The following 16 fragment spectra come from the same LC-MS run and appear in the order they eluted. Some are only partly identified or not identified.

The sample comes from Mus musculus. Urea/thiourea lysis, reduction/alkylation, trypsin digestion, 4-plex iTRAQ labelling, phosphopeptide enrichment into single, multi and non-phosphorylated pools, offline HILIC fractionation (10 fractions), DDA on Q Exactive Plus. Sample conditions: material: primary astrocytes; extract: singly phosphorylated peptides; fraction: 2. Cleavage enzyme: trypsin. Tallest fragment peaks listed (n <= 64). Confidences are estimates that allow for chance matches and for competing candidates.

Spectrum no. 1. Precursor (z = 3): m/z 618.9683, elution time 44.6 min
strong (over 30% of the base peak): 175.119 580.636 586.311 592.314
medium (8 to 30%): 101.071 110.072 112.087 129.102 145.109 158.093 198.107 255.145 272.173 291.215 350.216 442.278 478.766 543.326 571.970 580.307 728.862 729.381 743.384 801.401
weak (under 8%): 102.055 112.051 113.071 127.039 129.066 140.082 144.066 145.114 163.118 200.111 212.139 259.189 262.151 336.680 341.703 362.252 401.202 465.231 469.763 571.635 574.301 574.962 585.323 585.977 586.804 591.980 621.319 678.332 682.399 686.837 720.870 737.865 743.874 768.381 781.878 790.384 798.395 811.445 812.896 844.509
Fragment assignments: y1+ +R (175.119), y2+ +P (272.173), y4+ +GL (442.278), y5+ +T (543.326), y6++ +R (350.216), y8++ +QE (478.766), y10++ +SE (586.804), y1-NH3+ (158.093), y2-NH3+ (255.145), y6-NH3+ (682.399), y6-NH3++ (341.703), y7-NH3+ (811.445), y8-H2O++ (469.763), y11-H3PO4++ (621.319), y12-H3PO4++ (678.332), y13-H3PO4++ (728.862), b4-H3PO4+ (585.323), b5-H3PO4++ (336.680), b6-H3PO4+ (801.401), b6-H3PO4++ (401.202), b7-H3PO4++ (465.231), b11-H3PO4++ (686.837), b12-H3PO4++ (743.384), parent-H3PO4+++ (586.311), immonium Q (101.071), immonium E (102.055), immonium R-NH3 (112.087), intact tag (145.109)
Top candidate: [+144.1021]-RTNS[+79.9663]SEQERTGLPR
Confidence: 80%
Could also be: [+144.1021]-RTNSS[+79.9663]EQERTGLPR, probability 10%; [+144.1021]-RT[+79.9663]NSSEQERTGLPR, probability 10%
Too few site-determining ions to place the modification firmly.

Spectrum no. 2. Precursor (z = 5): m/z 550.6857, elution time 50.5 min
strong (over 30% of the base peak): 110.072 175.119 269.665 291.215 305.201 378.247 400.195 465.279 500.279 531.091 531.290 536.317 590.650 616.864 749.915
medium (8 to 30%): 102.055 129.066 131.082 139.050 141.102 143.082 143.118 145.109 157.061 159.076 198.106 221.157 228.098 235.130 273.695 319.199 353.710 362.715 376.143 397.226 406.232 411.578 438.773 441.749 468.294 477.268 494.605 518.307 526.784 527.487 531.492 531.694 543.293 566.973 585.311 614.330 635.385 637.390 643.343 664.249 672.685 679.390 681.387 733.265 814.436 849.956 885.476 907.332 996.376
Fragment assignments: y1+ +K[+144.1021] (291.215), y5++ (438.773), y8++ +ARE (616.864), y8+++ (411.578), y9++ +E (681.387), y10++ +H (749.915), y10+++ (500.279), y11++ +E (814.436), y11+++ (543.293), y12++ +A (849.956), y12+++ (566.973), y13++ +A (885.476), y13+++ (590.650), y14+++ +A (614.330), y15+++ +S (643.343), b4-H3PO4++ (269.665), b5-H3PO4+ (637.390), b5-H3PO4++ (319.199), b6-H3PO4++ (362.715), b7-H3PO4++ (406.232), b8-H3PO4++ (441.749), b9-H3PO4++ (477.268), parent-H3PO4^5 (531.091), internal-SA-CO (131.082), internal-AA (143.082), internal-SA (159.076), immonium E (102.055), immonium H (110.072), intact tag (145.109), parent-H3PO4^5 isotope (531.290), parent-H3PO4^5 2nd isotope (531.492), parent-H3PO4^5 3rd isotope (531.694)
Top candidate: [+144.1021]-RPAS[+79.9663]VSSAAAEHEAREPSK[+144.1021]EK[+144.1021]
Confidence: 98%

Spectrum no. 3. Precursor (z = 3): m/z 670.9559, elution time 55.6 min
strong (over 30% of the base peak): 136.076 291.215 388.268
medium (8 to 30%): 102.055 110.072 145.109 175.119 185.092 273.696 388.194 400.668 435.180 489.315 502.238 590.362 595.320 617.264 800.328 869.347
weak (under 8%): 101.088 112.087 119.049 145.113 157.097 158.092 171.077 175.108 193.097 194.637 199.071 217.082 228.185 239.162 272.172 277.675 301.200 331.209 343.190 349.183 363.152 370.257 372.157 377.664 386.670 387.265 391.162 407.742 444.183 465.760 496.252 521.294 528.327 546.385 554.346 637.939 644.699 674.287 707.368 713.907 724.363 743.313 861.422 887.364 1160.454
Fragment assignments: y1+ +K[+144.1021] (291.215), y2+ +P (388.268), y2++ (194.637), y3+ +T (489.315), y4+ +T (590.362), b3+ +[+144.1021]-GAD (388.194), b4+ +N (502.238), b5+ +D (617.264), b6+ +G (674.287), y2-H2O+ (370.257), b7-H3PO4+ (743.313), b8-H3PO4+ (800.328), b9-H3PO4+ (887.364), b12-H3PO4+ (1160.454), internal-SE-H2O (199.071), internal-SE (217.082), immonium E (102.055), immonium Y (136.076), intact tag (145.109)
Top candidate: [+144.1021]-GADNDGS[+79.9663]GSESGYTTPK[+144.1021]
Confidence: 98%

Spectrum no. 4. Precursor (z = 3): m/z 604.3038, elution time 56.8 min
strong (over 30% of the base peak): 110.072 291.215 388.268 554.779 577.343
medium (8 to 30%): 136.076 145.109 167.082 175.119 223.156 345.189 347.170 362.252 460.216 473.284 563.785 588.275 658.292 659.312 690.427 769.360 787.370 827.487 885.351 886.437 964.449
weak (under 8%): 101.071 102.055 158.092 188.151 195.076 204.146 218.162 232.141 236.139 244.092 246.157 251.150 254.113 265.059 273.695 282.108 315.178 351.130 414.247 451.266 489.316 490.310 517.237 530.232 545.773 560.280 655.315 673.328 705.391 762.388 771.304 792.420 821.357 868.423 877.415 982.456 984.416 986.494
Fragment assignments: y1+ +K[+144.1021] (291.215), y2+ +A (362.252), y3+ +Q (490.310), y4+ +S (577.343), y5+ +L (690.427), y6+ +H (827.487), y6++ (414.247), b1+ +[+144.1021]-T (246.157), b5+ (771.304), b6+ +N (885.351), b7+ +V (984.416), y3-NH3+ (473.284), b2-H3PO4+ (315.178), b5-H3PO4+ (673.328), b6-H3PO4+ (787.370), b7-H3PO4+ (886.437), a1+ (218.162), internal-HL-CO (223.156), internal-EN (244.092), internal-HL (251.150), immonium Q (101.071), immonium E (102.055), immonium H (110.072), intact tag (145.109)
Top candidate: [+144.1021]-TS[+79.9663]TQENVHLSQAK[+144.1021]
Confidence: 85%
Could also be: [+144.1021]-TST[+79.9663]QENVHLSQAK[+144.1021], probability 10%
Too few site-determining ions to place the modification firmly.

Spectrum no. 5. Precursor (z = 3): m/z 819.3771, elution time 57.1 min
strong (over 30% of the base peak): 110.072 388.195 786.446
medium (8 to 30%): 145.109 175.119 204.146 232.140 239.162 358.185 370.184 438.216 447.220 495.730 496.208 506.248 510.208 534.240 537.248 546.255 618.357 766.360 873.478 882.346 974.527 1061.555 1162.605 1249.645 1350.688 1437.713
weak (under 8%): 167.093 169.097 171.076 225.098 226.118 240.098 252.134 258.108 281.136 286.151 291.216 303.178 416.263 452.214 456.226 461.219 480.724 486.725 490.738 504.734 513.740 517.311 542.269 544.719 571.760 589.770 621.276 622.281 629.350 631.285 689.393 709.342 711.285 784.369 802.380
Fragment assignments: y1+ +R (175.119), y2+ +Q (303.178), y3+ +L (416.263), y4+ +T (517.311), y5+ +T (618.357), y6+ +A (689.393), y7+ +P (786.446), y8+ +S (873.478), y9+ +T (974.527), y10+ +S (1061.555), y11+ +T (1162.605), y12+ +S (1249.645), y13+ +T (1350.688), y14+ +S (1437.713), b1+ +[+144.1021]-S (232.140), b6+ (711.285), b9+ +GGG (882.346), b10++ +H (510.208), y2-NH3+ (286.151), b3-H3PO4+ (388.195), b5-H3PO4+ (542.269), b9-H3PO4+ (784.369), b10-H3PO4++ (461.219), b11-H3PO4++ (504.734), b11-H2O++ (544.719), a1+ (204.146), internal-PA (169.097), internal-HS (225.098), internal-PGA (226.118), immonium H (110.072), intact tag (145.109)
Top candidate: [+144.1021]-SSS[+79.9663]PGAGGGHSTSTSTSPATTLQR
Confidence: 85%
Could also be: [+144.1021]-SS[+79.9663]SPGAGGGHSTSTSTSPATTLQR, probability 15%
Too few site-determining ions to place the modification firmly.

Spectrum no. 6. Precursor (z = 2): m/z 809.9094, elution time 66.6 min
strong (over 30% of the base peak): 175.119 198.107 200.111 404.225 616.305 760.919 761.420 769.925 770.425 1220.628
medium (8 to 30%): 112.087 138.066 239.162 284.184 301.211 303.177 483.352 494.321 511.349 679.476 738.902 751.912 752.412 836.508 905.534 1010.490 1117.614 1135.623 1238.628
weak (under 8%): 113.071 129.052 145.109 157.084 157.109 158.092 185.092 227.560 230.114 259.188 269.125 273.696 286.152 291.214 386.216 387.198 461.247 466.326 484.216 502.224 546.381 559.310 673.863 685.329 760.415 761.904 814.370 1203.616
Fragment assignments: y1+ +R (175.119), y2+ +Q (303.177), y3+ +T (404.225), y5+ +PD (616.305), b1+ +[+144.1021]-R (301.211), b3+ +PL (511.349), b6+ +PVE (836.508), y1-H2O+ (157.109), y1-NH3+ (158.092), y2-NH3+ (286.152), y3-H2O+ (386.216), y3-NH3+ (387.198), y4-NH3+ (502.224), y6-H3PO4+ (685.329), y7-H3PO4+ (814.370), y9-H3PO4+ (1010.490), y11-H3PO4+ (1220.628), b3-NH3+ (494.321), b7-H3PO4+ (905.534), b9-H3PO4+ (1117.614), b9-H3PO4++ (559.310), b11-H3PO4++ (673.863), a3+ (483.352), parent-H3PO4++ (760.919), internal-TQ (230.114), immonium R-NH3 (112.087), intact tag (145.109), parent-H3PO4++ isotope (761.420)
Top candidate: [+144.1021]-RPLPVES[+79.9663]PDTQR
Confidence: 99%

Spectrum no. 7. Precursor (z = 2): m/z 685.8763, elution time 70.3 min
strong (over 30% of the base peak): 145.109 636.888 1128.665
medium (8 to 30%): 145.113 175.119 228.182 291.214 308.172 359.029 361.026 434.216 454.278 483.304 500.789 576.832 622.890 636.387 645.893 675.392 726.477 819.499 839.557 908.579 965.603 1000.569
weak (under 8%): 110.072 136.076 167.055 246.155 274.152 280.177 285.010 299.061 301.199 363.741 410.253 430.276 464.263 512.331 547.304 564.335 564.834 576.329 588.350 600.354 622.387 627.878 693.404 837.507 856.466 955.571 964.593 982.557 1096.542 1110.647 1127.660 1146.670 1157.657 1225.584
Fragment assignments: y1+ +K[+144.1021] (291.214), y2+ +Y (454.278), y3+ +K[+144.1021] (726.477), y4+ +L (839.557), b1+ +[+144.1021]-Y (308.172), y5-H3PO4+ (908.579), y6-H3PO4+ (965.603), y6-H3PO4++ (483.304), b3-H3PO4+ (434.216), b4-H3PO4+ (547.304), b5-H3PO4+ (819.499), b5-H3PO4++ (410.253), b6-H3PO4+ (982.557), a1+ (280.177), parent-H3PO4++ (636.888), immonium Y (136.076), intact tag (145.109)
Top candidate: [+144.1021]-YGS[+79.9663]LK[+144.1021]YK[+144.1021]
Confidence: 99%

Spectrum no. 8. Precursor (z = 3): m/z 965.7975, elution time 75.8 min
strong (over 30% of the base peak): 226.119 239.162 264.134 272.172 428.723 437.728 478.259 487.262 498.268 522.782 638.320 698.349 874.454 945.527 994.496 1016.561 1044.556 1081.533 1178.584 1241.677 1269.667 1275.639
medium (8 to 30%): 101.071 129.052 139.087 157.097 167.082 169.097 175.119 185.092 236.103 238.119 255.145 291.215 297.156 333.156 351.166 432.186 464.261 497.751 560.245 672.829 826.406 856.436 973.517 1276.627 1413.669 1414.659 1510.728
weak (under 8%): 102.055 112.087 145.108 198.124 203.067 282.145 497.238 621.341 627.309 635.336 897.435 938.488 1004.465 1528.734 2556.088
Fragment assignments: y1+ +R (175.119), y2+ +P (272.172), y4+ +PE (498.268), y5+ +E (627.309), y6+ +A (698.349), y7+ +Q (826.406), y8+ +A (897.435), y9+ +P (994.496), y9++ (497.751), y10+ +S (1081.533), y11+ +P (1178.584), y12+ +P (1275.639), y12++ (638.320), b8+ (874.454), b8++ (437.728), b9+ +V (973.517), b9++ (487.262), b10+ +A (1044.556), b10++ (522.782), b12+ +PQ (1269.667), b12++ (635.336), y2-NH3+ (255.145), y13-H3PO4++ (672.829), y15-H3PO4+ (1528.734), b8-H2O+ (856.436), b8-H2O++ (428.723), b9-H2O++ (478.259), a9+ (945.527), a10+ (1016.561), a12+ (1241.677), internal-SP-CO (157.097), internal-SP-H2O (167.082), internal-PA (169.097), internal-SP (185.092), internal-PQ-CO (198.124), internal-PQ (226.119), internal-PPS-H2O (264.134), internal-PPS (282.145), internal-APQ (297.156), internal-PAQAE (497.238), immonium Q (101.071), immonium E (102.055), immonium R-NH3 (112.087), intact tag (145.108)
Top candidate: [+144.1021]-RSPASSGSVAPQPSS[+79.9663]PPSPAQAEPEPR
Confidence: 95%

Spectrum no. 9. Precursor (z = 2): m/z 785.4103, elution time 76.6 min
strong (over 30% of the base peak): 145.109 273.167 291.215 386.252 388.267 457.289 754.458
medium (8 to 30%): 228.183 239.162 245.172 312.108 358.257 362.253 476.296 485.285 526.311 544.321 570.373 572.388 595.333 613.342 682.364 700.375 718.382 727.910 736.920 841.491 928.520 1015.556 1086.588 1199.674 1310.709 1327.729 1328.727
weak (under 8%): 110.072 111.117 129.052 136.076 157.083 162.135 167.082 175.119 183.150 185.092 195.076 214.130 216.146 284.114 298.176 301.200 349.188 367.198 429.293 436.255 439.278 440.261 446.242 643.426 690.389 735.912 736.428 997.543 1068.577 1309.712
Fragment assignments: y1+ +K[+144.1021] (291.215), y2+ +P (388.267), b1+ +[+144.1021]-Q (273.167), b2+ +I (386.252), b3+ +A (457.289), b4+ +S (544.321), b6+ +SS (718.382), b9+ +PSL (1015.556), y4-H3PO4+ (570.373), y6-H3PO4+ (754.458), y7-H3PO4+ (841.491), y8-H3PO4+ (928.520), y10-H3PO4+ (1086.588), y11-H3PO4+ (1199.674), b3-H2O+ (439.278), b3-NH3+ (440.261), b4-H2O+ (526.311), b5-H2O+ (613.342), b6-H2O+ (700.375), b9-H2O+ (997.543), a1+ (245.172), a2+ (358.257), a3+ (429.293), a6+ (690.389), parent-H3PO4++ (736.428), internal-SP-H2O (167.082), internal-SP (185.092), internal-PSL (298.176), intact tag (145.109)
Top candidate: [+144.1021]-QIASSSPSLS[+79.9663]PK[+144.1021]
Confidence: 98%

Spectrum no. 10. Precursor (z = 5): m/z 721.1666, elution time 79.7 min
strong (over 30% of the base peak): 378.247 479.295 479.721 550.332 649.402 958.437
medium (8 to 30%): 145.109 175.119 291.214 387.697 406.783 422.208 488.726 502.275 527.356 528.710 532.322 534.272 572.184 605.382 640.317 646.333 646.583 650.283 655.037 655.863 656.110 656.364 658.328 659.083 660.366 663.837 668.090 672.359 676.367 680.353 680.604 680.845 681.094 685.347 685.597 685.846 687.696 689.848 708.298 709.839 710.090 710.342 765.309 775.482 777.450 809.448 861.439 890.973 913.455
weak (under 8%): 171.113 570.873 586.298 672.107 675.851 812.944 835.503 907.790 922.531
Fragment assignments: y1+ +K[+144.1021] (291.214), y2+ +S (378.247), y3+ +T (479.295), y4+ +A (550.332), y5+ +V (649.402), y7+ +SV (835.503), y8+ +S (922.531), y15+++ (659.083), b5++ (387.697), b7++ +S[+79.9663]D (528.710), y4-H2O+ (532.322), b6-H3PO4++ (422.208), b7-H3PO4+ (958.437), b7-H3PO4++ (479.721), b10-H3PO4++ (650.283), b12-H3PO4++ (765.309), internal-VA (171.113), internal-PEDDD (572.184), intact tag (145.109)
Top candidate: [+144.1021]-ESRQES[+79.9663]DPEDDDVK[+144.1021]K[+144.1021]PALQSSVVATSK[+144.1021]
Confidence: 80%
Could also be: [+144.1021]-ES[+79.9663]RQESDPEDDDVK[+144.1021]K[+144.1021]PALQSSVVATSK[+144.1021], probability 5%
Too few site-determining ions to place the modification firmly.

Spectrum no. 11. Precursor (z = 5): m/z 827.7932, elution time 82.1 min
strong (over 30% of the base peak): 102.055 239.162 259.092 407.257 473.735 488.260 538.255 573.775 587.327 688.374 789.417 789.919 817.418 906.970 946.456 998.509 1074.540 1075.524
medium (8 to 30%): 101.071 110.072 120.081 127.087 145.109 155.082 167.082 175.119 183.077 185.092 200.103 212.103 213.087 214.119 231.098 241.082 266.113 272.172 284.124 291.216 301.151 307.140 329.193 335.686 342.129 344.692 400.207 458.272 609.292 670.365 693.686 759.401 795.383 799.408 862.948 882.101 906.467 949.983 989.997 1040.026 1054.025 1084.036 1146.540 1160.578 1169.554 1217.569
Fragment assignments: y1+ +R (175.119), y3+ +PG (329.193), y12++ (789.417), y13++ +F (862.948), y14++ +S (906.467), y15++ +S (949.983), y16++ +P (998.509), b3+ +[+144.1021]-QSQ (488.260), b4+ +V (587.327), b5+ +T (688.374), b6+ +E (817.418), b7+ +E (946.456), b9+ +EA (1146.540), b10+ +A (1217.569), y16-NH3++ (989.997), y17-H3PO4++ (1040.026), y20-H3PO4++ (1160.578), b5-H2O+ (670.365), b6-H2O+ (799.408), internal-AAA (214.119), internal-EGP-H2O (266.113), internal-EGP (284.124), internal-AQT (301.151), immonium Q (101.071), immonium E (102.055), immonium H (110.072), immonium F (120.081), intact tag (145.109), y12++ isotope (789.919), y14++ isotope (906.970)
Top candidate: [+144.1021]-QSQVTEEEAAAAQTEGPST[+79.9663]PSSFPAQEEHREK[+144.1021]PGR
Confidence: 75%
Could also be: [+144.1021]-QSQVTEEEAAAAQTEGPS[+79.9663]TPSSFPAQEEHREK[+144.1021]PGR, probability 10%
Too few site-determining ions to place the modification firmly.

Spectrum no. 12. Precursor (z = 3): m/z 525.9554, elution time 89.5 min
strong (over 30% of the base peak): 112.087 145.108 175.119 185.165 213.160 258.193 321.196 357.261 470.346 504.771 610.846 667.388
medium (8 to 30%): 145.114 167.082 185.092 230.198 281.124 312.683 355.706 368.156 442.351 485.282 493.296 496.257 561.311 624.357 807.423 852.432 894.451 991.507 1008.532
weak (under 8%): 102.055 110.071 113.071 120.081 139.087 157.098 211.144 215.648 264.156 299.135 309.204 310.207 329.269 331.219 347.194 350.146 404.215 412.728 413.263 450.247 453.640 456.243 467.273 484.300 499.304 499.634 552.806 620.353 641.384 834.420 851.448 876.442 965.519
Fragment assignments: y1+ +R (175.119), y2+ +R (331.219), y3++ +V (215.648), y5+ +PN (641.384), y5++ (321.196), b1+ +[+144.1021]-L (258.193), b2+ +V (357.261), b3+ +L (470.346), y3-NH3+ (413.263), y4-NH3++ (264.156), y5-NH3+ (624.357), y5-NH3++ (312.683), y6-H3PO4++ (355.706), y7-H3PO4++ (412.728), y8-H3PO4++ (456.243), y9-H3PO4+ (1008.532), y9-H3PO4++ (504.771), y10-H3PO4++ (561.311), y11-H3PO4++ (610.846), a1+ (230.198), a2+ (329.269), a3+ (442.351), parent-H3PO4+++ (493.296), internal-PS-CO (157.098), internal-PS-H2O (167.082), internal-PS (185.092), internal-VL-CO (185.165), internal-LP (211.144), internal-VL (213.160), internal-PSN-H2O (281.124), internal-PSN (299.135), internal-PNVR (467.273), immonium R-NH3 (112.087), intact tag (145.108)
Top candidate: [+144.1021]-LVLPSNS[+79.9663]PNVRR
Confidence: 98%

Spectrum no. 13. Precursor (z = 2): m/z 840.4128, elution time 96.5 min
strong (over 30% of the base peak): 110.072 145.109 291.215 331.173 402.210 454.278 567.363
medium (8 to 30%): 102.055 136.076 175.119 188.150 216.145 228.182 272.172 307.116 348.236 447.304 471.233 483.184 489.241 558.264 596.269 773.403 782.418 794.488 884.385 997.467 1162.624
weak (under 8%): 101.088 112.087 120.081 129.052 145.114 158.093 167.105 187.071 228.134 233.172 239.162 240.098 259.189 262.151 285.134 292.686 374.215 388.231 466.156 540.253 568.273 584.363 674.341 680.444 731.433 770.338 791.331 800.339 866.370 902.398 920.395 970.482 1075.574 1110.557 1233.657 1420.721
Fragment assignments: y1+ +K[+144.1021] (291.215), y2+ +Y (454.278), y3+ +L (567.363), y4+ +I (680.444), y5+ +N (794.488), b1+ +[+144.1021]-A (216.145), b2+ +D (331.173), b3+ +A (402.210), b4+ +S (489.241), b4-H2O+ (471.233), b5-H3PO4+ (558.264), b8-H3PO4+ (902.398), a1+ (188.150), a3+ (374.215), internal-DA (187.071), internal-NI (228.134), immonium E (102.055), immonium Y (136.076), intact tag (145.109)
Top candidate: [+144.1021]-ADASS[+79.9663]TENILYK[+144.1021]
Confidence: 65%
Could also be: [+144.1021]-ADASST[+79.9663]ENILYK[+144.1021], probability 35%
Too few site-determining ions to place the modification firmly.

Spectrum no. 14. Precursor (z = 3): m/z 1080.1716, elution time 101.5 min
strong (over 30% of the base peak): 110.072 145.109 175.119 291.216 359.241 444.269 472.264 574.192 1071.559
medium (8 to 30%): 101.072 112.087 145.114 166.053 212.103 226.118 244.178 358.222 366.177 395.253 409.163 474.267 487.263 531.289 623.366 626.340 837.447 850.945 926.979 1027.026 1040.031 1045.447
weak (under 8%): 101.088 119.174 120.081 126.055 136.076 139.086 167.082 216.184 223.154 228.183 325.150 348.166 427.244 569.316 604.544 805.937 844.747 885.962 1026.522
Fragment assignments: y1+ +R (175.119), y3+ +AI (359.241), y4+ +D (474.267), y7+ +SYL (837.447), y9+ +PH (1071.559), y13++ (850.945), b1+ +[+144.1021]-V (244.178), b2+ +N (358.222), b3+ +N (472.264), b4+ +P (569.316), b5+ +G (626.340), b9+ (1045.447), a1+ (216.184), a3+ (444.269), internal-NP (212.103), internal-PQ (226.118), internal-PGGC[+57.0215]SD (574.192), immonium Q (101.072), immonium H (110.072), immonium R-NH3 (112.087), immonium Y (136.076), intact tag (145.109)
Top candidate: [+144.1021]-VNNPGGC[+57.0215]SDPQTS[+79.9663]PEMK[+144.1021]PHSYLDAIR
Confidence: 75%
Could also be: [+144.1021]-VNNPGGC[+57.0215]SDPQT[+79.9663]SPEMK[+144.1021]PHSYLDAIR, probability 10%
Too few site-determining ions to place the modification firmly.

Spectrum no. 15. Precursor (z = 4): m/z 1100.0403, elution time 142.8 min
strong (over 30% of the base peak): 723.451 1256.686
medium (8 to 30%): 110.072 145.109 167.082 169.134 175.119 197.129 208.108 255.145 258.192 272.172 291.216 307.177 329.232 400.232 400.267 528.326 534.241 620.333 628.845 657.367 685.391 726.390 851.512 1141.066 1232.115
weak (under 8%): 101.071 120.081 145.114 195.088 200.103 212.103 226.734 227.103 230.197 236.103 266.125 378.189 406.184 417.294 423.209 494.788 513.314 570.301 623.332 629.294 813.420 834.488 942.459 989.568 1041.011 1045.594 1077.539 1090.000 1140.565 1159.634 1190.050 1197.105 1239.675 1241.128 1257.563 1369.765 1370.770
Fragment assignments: y1+ +R (175.119), y2+ +P (272.172), y3+ +Q (400.232), y4+ +L (513.314), y6+ +PL (723.451), y7+ +Q (851.512), y8++ +H (494.788), y9+ +G (1045.594), y10+ +N (1159.634), y11+ +P (1256.686), y11++ (628.845), y12+ +L (1369.765), y12++ (685.391), b1+ +[+144.1021]-L (258.192), b2+ +A (329.232), b3+ +A (400.267), b4+ +Q (528.326), b5+ +E (657.367), b19++ (1090.000), y2-NH3+ (255.145), y7-NH3+ (834.488), y11-NH3+ (1239.675), y11-NH3++ (620.333), b6-H3PO4+ (726.390), b7-H3PO4+ (813.420), b8-H3PO4+ (942.459), b11-H3PO4+ (1257.563), b19-H3PO4++ (1041.011), b21-H3PO4++ (1140.565), b22-H3PO4++ (1197.105), a1+ (230.197), internal-PV-CO (169.134), internal-GH (195.088), internal-PV (197.129), internal-AQ (200.103), internal-PN (212.103), internal-HQ (266.125), internal-PNGH (406.184), internal-PNGHQ (534.241), immonium Q (101.071), immonium H (110.072), intact tag (145.109), y12+ isotope (1370.770)
Top candidate: [+144.1021]-LAAQES[+79.9663]SEAEDVTVDRGPVAQLSSS[+79.9663]PVLPNGHQPLLQPR
Confidence: 45%
Could also be: [+144.1021]-LAAQESS[+79.9663]EAEDVTVDRGPVAQLSSS[+79.9663]PVLPNGHQPLLQPR, probability 20%; [+144.1021]-LAAQES[+79.9663]SEAEDVTVDRGPVAQLSS[+79.9663]SPVLPNGHQPLLQPR, probability 10%; [+144.1021]-LAAQES[+79.9663]SEAEDVTVDRGPVAQLS[+79.9663]SSPVLPNGHQPLLQPR, probability 10%
Too few site-determining ions to place the modification firmly.

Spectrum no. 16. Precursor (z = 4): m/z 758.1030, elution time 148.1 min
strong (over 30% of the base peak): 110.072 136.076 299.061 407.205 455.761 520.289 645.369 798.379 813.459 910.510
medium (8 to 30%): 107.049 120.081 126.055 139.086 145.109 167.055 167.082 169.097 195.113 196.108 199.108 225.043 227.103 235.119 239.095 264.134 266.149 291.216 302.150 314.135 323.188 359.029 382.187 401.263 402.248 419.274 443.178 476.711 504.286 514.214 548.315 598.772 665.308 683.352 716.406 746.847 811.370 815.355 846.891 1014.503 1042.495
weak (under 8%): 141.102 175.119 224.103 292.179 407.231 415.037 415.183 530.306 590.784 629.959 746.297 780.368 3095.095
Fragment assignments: y1+ +K[+144.1021] (291.216), y2+ +Q (419.274), y3+ +E (548.315), y4+ +P (645.369), y4++ (323.188), y5+ +A (716.406), y6+ +P (813.459), y6++ (407.231), y7+ +P (910.510), y7++ (455.761), y8++ +P (504.286), b1+ +[+144.1021]-F (292.179), b2+ +D (407.205), b3+ +I (520.289), b4+ +Y (683.352), b5+ +D (798.379), b7+ +PF (1042.495), b11++ (746.847), b12++ +E (811.370), b13++ +A (846.891), y2-H2O+ (401.263), y2-NH3+ (402.248), y3-H2O+ (530.306), y3-NH3++ (266.149), b5-H2O+ (780.368), a7+ (1014.503), internal-PA-CO (141.102), internal-PA (169.097), internal-PP (195.113), internal-PT (199.108), internal-PE (227.103), internal-HP (235.119), internal-PTD (314.135), internal-PFH (382.187), internal-PTDE (443.178), internal-PTDEA (514.214), immonium H (110.072), immonium F (120.081), immonium Y (136.076), intact tag (145.109)
Top candidate: [+144.1021]-FDIYDPFHPTDEAYS[+79.9663]PPPAPEQK[+144.1021]
Confidence: 90%
Could also be: [+144.1021]-FDIYDPFHPTDEAY[+79.9663]SPPPAPEQK[+144.1021], probability 10%
Too few site-determining ions to place the modification firmly.